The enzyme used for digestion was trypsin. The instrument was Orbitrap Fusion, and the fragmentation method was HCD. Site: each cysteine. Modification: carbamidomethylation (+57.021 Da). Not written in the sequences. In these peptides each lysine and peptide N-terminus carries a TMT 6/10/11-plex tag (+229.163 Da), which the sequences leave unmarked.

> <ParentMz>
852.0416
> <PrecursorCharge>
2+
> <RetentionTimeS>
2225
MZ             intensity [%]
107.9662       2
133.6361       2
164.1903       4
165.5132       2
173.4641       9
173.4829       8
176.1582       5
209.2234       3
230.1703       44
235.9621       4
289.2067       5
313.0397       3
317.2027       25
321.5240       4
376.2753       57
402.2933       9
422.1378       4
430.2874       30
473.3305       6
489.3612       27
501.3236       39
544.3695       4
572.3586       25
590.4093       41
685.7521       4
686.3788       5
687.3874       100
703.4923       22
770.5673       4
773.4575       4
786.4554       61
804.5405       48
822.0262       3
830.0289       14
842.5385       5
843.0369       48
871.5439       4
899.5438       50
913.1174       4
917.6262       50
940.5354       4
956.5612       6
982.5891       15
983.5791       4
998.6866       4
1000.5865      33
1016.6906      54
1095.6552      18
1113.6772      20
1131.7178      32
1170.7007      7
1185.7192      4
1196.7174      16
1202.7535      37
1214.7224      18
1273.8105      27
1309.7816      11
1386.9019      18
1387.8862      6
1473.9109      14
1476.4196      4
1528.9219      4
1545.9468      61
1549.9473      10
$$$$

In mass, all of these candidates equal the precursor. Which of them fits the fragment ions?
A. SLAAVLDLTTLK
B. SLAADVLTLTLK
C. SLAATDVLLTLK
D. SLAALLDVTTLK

It is B, SLAADVLTLTLK. Per candidate, the matched b and y ions number 15 for A, 20 for B, 15 for C and 13 for D.

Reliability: 0.99
Ions assigned: tag ion (230.1703); a1+ (289.2067); b1+ (317.2027); y1+ (376.2753); a2+ (402.2933); b2+ (430.2874); a3+ (473.3305); y2+ (489.3612); b3+ (501.3236); a4+ (544.3695); b4+ (572.3586); y3+ (590.4093); b5+ (687.3874); y4+ (703.4923); b6+ (786.4554); y5+ (804.5405); precursor-H2O++ (843.0369); a7+ (871.5439); b7+ (899.5438); y6+ (917.6262); b8-H2O+ (982.5891); y7-H2O+ (998.6866); b8+ (1000.5865); y7+ (1016.6906); b9-H2O+ (1095.6552); b9+ (1113.6772); y8+ (1131.7178); y9-NH3+ (1185.7192); b10-H2O+ (1196.7174); y9+ (1202.7535); b10+ (1214.7224); y10+ (1273.8105); b11-H2O+ (1309.7816)